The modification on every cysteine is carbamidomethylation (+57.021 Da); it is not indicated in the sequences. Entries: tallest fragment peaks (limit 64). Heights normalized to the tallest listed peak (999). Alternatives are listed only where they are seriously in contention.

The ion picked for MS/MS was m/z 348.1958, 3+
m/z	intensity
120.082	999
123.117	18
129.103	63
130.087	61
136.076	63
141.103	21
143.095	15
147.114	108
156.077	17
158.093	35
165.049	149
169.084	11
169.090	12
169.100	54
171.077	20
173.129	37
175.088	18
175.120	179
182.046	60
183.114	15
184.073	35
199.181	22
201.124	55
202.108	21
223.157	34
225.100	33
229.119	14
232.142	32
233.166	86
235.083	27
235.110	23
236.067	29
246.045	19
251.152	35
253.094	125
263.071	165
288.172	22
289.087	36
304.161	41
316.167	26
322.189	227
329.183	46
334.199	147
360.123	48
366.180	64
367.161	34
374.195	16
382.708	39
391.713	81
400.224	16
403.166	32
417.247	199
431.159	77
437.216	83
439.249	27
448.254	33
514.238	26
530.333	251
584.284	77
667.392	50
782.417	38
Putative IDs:
1. FLDHLLER [very high]
Modifications: none | Precursor error: +4.6 ppm | Intensity explained: 58% | Precursor neutral mass: 1041.566 Da
Ions assigned: [(120.082, "F immonium"), (158.093, "y1-NH3"), (175.120, "y1"), (201.124, "int. LD-CO"), (223.157, "int. HL-CO"), (225.100, "int. DH-CO"), (229.119, "int. LD"), (233.166, "a2"), (251.152, "int. HL"), (253.094, "int. DH"), (304.161, "y2"), (334.199, "y5++"), (366.180, "int. LDH"), (382.708, "y6-H2O++"), (391.713, "y6++"), (400.224, "y3-NH3"), (417.247, "y3"), (439.249, "y7-H2O++"), (448.254, "y7++"), (530.333, "y4"), (667.392, "y5"), (782.417, "y6")]

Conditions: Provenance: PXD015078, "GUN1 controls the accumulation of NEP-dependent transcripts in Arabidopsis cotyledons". Origin (species): Arabidopsis thaliana. Recorded for this sample: strain: Col-0; genotype: wild type; material: seedlings (cotyledons); treatment: lincomycin; time: 6 days after sowing; extract: soluble protein fraction. For digestion, trypsin was used. For these measurements the instrument was Q Exactive.